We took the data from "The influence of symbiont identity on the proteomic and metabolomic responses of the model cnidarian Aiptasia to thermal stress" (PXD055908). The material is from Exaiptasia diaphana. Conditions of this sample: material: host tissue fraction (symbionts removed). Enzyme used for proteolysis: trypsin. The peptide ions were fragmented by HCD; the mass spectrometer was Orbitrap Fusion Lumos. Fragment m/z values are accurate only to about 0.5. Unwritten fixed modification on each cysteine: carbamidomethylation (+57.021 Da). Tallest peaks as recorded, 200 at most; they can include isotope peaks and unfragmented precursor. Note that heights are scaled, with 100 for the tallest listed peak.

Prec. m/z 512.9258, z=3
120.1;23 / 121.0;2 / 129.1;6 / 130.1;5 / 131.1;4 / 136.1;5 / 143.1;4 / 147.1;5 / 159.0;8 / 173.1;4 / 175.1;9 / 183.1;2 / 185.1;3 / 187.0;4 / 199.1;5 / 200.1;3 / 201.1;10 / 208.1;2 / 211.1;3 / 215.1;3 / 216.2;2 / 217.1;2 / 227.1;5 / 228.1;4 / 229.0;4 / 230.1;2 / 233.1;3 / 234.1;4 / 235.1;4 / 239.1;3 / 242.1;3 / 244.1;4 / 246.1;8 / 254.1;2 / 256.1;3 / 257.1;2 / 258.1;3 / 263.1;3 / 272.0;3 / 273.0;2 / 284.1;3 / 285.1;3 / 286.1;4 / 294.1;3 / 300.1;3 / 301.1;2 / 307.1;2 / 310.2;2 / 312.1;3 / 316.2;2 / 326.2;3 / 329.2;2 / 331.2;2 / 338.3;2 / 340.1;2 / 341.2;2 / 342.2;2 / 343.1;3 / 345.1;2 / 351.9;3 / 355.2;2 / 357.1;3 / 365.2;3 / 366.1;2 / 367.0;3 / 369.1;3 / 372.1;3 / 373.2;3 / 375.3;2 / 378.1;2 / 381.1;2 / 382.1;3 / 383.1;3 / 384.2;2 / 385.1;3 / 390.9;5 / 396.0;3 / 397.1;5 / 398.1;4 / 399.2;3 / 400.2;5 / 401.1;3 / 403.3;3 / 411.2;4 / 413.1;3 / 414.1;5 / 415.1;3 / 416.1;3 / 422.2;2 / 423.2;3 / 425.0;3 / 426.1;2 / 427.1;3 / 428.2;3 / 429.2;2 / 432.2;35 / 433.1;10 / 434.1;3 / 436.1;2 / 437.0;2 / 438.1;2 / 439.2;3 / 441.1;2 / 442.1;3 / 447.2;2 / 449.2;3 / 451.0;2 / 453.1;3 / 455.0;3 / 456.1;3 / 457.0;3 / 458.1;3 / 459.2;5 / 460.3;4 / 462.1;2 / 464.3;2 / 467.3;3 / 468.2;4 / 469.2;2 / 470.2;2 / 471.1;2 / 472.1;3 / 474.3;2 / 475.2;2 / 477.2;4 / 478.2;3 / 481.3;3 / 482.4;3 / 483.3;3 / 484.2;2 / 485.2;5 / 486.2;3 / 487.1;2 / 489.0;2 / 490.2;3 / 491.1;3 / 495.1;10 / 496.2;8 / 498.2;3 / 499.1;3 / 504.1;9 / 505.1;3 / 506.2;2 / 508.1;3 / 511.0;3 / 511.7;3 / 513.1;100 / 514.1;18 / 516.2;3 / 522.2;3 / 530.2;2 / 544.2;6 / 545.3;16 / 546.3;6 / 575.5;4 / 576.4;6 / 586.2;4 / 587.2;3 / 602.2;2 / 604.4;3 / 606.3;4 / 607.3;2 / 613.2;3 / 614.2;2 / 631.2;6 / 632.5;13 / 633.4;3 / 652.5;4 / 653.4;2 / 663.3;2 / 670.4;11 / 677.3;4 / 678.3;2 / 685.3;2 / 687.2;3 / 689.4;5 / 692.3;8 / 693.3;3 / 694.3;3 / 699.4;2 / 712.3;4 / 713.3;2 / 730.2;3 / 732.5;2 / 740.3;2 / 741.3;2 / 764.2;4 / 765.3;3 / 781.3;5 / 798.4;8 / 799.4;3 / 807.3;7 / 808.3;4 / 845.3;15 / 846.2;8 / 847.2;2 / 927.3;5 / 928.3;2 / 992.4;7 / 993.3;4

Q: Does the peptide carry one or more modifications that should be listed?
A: No, none.

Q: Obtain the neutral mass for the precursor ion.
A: 1535.756 Da, where the mass equals 3 times (m/z − 1.00728).

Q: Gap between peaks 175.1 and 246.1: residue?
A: A gap of 71.0 fits alanine (A), residue mass 71.0.

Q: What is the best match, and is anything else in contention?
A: SATHFSVDFLWAR
ID confidence: 99%

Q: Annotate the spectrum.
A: 120.1 immonium F; 175.1 y1; 199.1 b4++; 229.0 y2-NH3; 246.1 y2; 397.1 b4; 432.2 y3; 433.1 y3 isotope; 545.3 y4; 546.3 y4 isotope; 631.2 b6; 692.3 y5; 693.3 y5 isotope; 730.2 b7; 807.3 y6; 808.3 y6 isotope; 845.3 b8; 846.2 b8 isotope; 992.4 b9; 993.3 b9 isotope

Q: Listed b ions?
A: b4, b6, b7, b8 and b9.